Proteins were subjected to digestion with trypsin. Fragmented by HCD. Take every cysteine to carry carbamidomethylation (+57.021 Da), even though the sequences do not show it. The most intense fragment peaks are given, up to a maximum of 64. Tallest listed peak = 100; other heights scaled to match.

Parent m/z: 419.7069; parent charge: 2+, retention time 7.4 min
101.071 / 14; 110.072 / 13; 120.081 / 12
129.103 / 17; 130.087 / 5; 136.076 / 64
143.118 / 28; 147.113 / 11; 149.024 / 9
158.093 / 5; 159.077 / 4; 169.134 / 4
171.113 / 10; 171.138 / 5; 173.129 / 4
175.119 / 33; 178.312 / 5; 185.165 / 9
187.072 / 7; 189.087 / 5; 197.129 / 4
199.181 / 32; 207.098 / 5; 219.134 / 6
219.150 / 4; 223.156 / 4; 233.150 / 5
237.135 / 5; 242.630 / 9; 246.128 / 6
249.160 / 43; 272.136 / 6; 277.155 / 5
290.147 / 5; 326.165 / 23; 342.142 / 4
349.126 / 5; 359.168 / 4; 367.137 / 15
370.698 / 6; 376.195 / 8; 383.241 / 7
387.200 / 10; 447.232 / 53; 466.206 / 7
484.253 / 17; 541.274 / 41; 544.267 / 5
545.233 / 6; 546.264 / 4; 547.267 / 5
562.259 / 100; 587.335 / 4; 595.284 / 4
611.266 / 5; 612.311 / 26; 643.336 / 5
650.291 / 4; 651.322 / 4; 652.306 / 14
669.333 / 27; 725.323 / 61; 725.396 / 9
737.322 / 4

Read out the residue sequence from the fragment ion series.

In neutral form, the 2+ precursor at m/z 419.7069 has a mass of 837.399 Da.

The y series is read from the C-terminus and starts from water plus a proton (19.018):
y1 175.119: +156.101 = R
y3 376.195: +201.076 = maybe N + S; order not shown
y4 447.232: +71.037 = A
y5 562.259: +115.027 = D
y6 725.323: +163.064 = Y
Gap from the last y ion to MH+: 113.08 = L/I

Reading, N- to C-terminus: LYDA[gap 201.076]R (unresolved stretches are given as masses). Each L may be isoleucine.

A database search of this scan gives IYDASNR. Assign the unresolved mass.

201.076 Da is SN, whose residues add up to 201.075.
Its calculated mass is 837.398 Da, and the precursor gives 837.399.

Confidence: 0.99
Fragment ions:
mz,ion
136.076,imm(Y)
158.093,y1-NH3+
159.077,internal AS
175.119,y1+
187.072,internal DA
249.160,a2+
272.136,y2-NH3+
277.155,b2+
359.168,y3-NH3+
376.195,y3+
447.232,y4+
545.233,y5-NH3+
562.259,y5+
725.323,y6+